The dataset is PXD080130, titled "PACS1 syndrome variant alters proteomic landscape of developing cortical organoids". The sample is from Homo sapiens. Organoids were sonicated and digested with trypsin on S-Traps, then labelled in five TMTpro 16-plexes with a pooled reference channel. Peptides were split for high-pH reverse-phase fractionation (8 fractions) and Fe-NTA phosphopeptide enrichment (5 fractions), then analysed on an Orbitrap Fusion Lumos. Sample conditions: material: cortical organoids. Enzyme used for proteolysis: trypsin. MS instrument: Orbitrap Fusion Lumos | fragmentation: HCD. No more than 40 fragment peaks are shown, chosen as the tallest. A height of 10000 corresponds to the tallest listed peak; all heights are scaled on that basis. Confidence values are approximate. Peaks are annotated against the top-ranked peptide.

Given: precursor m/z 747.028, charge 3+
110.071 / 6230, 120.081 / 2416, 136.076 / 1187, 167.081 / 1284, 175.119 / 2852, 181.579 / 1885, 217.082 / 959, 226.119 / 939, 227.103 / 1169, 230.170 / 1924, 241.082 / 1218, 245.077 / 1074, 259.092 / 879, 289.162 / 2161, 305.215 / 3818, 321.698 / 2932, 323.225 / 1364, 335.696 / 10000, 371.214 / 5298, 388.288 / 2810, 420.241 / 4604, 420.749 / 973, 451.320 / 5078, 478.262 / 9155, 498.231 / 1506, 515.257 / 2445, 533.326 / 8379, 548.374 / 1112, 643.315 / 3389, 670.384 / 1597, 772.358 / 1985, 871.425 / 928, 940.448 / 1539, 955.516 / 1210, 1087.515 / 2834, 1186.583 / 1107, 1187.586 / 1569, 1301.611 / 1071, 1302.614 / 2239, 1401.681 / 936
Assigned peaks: 175.12 [y1+]; 289.16 [y2+]; 515.26 [y4+]; 643.32 [y6+]; 772.36 [y7+]; 871.43 [y8+]; 420.24 [b1+]; 533.33 [b2+]; 670.38 [b3+]; 335.70 [b3++]; 371.21 [b4++]; 420.75 [b5++]; 955.52 [b6+]; 478.26 [b6++]; 498.23 [y4-NH3+]; 940.45 [y9-H3PO4+]; 1087.52 [y10-H3PO4+]; 1186.58 [y11-H3PO4+]; 1301.61 [y12-H3PO4+]; 226.12 [internal GAP]; 227.10 [internal PE]; 110.07 [imm. H]; 120.08 [imm. F]; 305.22 [tag ion]; 1187.59 [y11-H3PO4+ iso1]
Rank 1: [+304.2071]-DLHAVDVFS[+79.9663]VEGAPENR
Conf.: 99%
PTMs: a TMTpro tag on the N-terminus and phosphorylation on S9; Explained intensity: 75%; Protein: Zinc finger protein 618 (ZNF618, Q5T7W0); Protein positions: 208-224; Residues whose order the peaks leave open: V7-S9, G12-A13, P14-E15